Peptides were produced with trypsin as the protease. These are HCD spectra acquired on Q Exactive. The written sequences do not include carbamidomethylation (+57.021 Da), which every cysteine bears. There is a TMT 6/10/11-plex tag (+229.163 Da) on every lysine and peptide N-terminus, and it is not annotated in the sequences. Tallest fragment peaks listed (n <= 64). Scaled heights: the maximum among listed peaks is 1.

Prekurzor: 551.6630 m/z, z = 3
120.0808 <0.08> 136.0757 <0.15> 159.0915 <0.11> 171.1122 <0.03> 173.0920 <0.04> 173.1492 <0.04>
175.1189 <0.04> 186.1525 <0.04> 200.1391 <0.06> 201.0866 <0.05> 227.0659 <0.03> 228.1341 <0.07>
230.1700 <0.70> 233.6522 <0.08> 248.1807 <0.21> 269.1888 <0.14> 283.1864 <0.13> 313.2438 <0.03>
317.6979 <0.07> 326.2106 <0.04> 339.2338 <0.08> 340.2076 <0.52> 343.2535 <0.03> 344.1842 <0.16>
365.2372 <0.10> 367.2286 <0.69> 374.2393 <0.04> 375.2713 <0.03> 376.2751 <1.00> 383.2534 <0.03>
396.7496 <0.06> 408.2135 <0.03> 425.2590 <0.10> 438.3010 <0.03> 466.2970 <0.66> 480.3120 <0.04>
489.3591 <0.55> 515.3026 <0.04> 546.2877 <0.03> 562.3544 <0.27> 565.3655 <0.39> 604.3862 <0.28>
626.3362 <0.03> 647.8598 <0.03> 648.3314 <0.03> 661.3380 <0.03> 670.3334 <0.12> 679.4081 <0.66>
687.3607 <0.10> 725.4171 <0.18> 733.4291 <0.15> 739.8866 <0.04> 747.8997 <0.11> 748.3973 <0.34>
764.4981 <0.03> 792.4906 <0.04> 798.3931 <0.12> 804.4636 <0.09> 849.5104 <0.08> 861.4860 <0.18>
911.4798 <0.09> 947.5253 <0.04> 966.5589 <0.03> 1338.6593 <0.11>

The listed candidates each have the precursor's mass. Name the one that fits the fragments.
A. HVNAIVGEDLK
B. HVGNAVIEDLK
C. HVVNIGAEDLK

C fits best. b and y ions with a match: 7 for A, 7 for B and 17 for C.

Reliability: high, 99%
Interpreted peaks:
376.2751: y1
489.3591: y2
604.3862: y3
733.4291: y4
804.4636: y5
861.4860: y6
367.2286: b1
466.2970: b2
233.6522: b2^2
565.3655: b3
283.1864: b3^2
679.4081: b4
340.2076: b4^2
792.4906: b5
396.7496: b5^2
849.5104: b6
425.2590: b6^2
339.2338: a1
438.3010: a2
764.4981: a5
171.1122: IG internal
173.0920: AE-28 internal
200.1391: NI-28 internal
201.0866: AE internal
228.1341: NI internal
230.1700: whole tag